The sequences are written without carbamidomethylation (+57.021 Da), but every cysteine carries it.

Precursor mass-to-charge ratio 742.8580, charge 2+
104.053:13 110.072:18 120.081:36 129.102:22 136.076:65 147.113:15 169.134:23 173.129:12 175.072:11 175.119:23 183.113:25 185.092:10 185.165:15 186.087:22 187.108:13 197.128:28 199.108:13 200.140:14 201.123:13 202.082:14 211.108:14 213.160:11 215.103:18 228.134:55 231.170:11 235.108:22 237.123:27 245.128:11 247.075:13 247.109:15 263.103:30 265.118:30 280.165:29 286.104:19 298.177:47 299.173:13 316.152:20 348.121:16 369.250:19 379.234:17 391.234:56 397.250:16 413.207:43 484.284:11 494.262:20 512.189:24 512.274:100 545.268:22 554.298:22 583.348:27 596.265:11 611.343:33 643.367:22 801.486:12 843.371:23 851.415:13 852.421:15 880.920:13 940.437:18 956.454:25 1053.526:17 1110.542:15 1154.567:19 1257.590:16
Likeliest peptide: LNSDVICEYPFK
Match confidence: 99%
Mods: only the fixed ones; Chemical formula: C67H101N15O21S; Calculated mass: 1483.7017 Da; Mass error: -0.2 ppm; Intensity explained: 25%; Backbone bonds with an ion: 6 of 11; Species: Saccharomyces cerevisiae; Measured neutral mass: 1483.701 Da; Residues the ladder does not order: L1-N2, S3-V5, C7-E8, P10-F11
Annotated peaks:
imm. F: 120.08
y1-H2O: 129.10
imm. Y: 136.08
y1: 147.11
a2: 200.14
b2-NH3: 211.11
b2: 228.13
y3: 391.23
y4: 554.30
y6: 843.37
y7: 956.45
y10: 1257.59

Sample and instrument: This one is from Saccharomyces cerevisiae. The sample: material: affinity-purified protein complexes from cell lysate; medium: YPD rich medium; time: grown to OD600 1.0; extract: anti-FLAG or IgG bead affinity purification, on-bead trypsin digest. The peptides result from digestion with trypsin. Note that the data were acquired on Q Exactive HF with HCD fragmentation.